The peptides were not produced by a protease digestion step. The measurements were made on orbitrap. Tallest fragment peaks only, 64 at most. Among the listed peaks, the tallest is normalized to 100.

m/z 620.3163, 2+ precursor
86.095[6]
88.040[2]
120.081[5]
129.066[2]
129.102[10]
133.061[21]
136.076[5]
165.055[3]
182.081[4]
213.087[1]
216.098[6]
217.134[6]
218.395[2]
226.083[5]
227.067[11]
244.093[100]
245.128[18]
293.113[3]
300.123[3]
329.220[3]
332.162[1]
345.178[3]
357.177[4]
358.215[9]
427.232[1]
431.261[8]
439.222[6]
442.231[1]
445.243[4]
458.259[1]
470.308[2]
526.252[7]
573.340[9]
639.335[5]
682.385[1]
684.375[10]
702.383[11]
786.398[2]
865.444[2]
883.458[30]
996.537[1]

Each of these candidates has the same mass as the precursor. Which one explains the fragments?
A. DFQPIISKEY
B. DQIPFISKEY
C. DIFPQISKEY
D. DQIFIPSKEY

B, namely DQIPFISKEY. For the b and y ions, the match counts are 4 for A, 10 for B, 4 for C and 8 for D.

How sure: 0.99
What each peak is:
b2: 244.09
y7: 883.46
internal PF: 245.13
b2-NH3: 227.07
internal PFISKE: 702.38
internal PFISK: 573.34
internal IPF: 358.22
y4: 526.25
internal PF-CO: 217.13
immonium L/I: 86.10
a2: 216.10
y3: 439.22
b2-H2O: 226.08
immonium Y: 136.08
y5: 639.34
immonium F: 120.08
y1: 182.08
internal PFIS: 445.24
b3: 357.18
y2-H2O: 293.11
internal SKE: 345.18
internal ISK: 329.22
a1: 88.04
y6: 786.40
y7-H2O: 865.44
y8: 996.54
internal ISKE: 458.26
y7++: 442.23